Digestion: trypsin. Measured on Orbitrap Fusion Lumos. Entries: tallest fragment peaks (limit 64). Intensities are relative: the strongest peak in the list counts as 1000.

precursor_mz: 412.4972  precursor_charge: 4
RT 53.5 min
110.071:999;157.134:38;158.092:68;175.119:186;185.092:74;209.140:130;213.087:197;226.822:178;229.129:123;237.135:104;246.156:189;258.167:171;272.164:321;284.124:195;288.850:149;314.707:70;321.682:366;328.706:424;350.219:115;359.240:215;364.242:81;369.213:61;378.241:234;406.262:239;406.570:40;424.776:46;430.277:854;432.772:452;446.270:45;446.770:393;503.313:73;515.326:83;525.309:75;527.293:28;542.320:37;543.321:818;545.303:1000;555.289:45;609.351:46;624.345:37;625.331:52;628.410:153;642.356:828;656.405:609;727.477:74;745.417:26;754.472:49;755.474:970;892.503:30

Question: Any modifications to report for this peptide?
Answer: Modified: yes (a TMTpro tag on the N-terminus).

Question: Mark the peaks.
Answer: 175.119 = y1 | 246.156 = y2 | 359.240 = y3 | 430.277 = y4 | 545.303 = y5 | 642.356 = y6 | 321.682 = y6(2+) | 892.503 = y8 | 406.262 = b1 | 543.321 = b2 | 272.164 = b2(2+) | 656.405 = b3 | 328.706 = b3(2+) | 755.474 = b4 | 378.241 = b4(2+) | 446.770 = b5(2+) | 503.313 = b6(2+) | 609.351 = b8(2+) | 406.570 = b8(3+) | 158.092 = y1-NH3 | 229.129 = y2-NH3 | 527.293 = y5-H2O | 624.345 = y6-H2O | 625.331 = y6-NH3 | 525.309 = b2-H2O | 515.326 = a2 | 628.410 = a3 | 727.477 = a4 | 185.092 = internal PD-CO | 209.140 = internal VH-CO | 213.087 = internal PD | 237.135 = internal VH | 284.124 = internal PDA | 350.219 = internal HIV | 110.071 = immonium H

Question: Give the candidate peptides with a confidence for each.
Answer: (tmtpro)-THIVHLPDAIAR (prob. 0.99)